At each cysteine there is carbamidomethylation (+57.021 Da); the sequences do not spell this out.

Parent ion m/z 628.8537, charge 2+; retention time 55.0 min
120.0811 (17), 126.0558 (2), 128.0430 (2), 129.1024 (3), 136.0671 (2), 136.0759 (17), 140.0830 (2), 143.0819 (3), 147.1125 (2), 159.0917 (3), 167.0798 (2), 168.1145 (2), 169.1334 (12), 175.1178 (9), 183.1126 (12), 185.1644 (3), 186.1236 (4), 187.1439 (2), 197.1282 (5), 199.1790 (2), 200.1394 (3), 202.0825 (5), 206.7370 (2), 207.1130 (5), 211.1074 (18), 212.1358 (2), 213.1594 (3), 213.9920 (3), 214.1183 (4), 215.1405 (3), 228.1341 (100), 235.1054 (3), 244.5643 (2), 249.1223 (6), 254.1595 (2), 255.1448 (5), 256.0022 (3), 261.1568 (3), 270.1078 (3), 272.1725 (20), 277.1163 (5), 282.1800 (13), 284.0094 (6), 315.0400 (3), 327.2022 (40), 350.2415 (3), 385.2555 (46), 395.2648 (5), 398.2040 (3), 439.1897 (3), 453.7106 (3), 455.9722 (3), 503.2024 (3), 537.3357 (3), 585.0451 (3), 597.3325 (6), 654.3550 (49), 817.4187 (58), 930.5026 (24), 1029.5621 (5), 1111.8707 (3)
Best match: LNVLYGPDLPR
Match probability: 99%
PTMs: none | Chemical formula: C58H93N15O16 | Calculated monoisotopic mass: 1255.6925 Da | Precursor error: +0.3 ppm | Share of listed intensity explained: 72%
Annotated peaks: [(175.1178, "y1"), (272.1725, "y2"), (385.2555, "y3"), (597.3325, "y5"), (654.3550, "y6"), (817.4187, "y7"), (930.5026, "y8"), (1029.5621, "y9"), (228.1341, "b2"), (327.2022, "b3"), (254.1595, "y2-H2O"), (255.1448, "y2-NH3"), (211.1074, "b2-NH3"), (200.1394, "a2"), (185.1644, "int(VL-CO)"), (186.1236, "int(NV-CO)"), (213.1594, "int(VL)"), (214.1183, "int(NV)"), (270.1078, "int(GPD)"), (136.0759, "immonium Y")]

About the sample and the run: The biological source of the sample is Homo sapiens. Fragmentation type: HCD.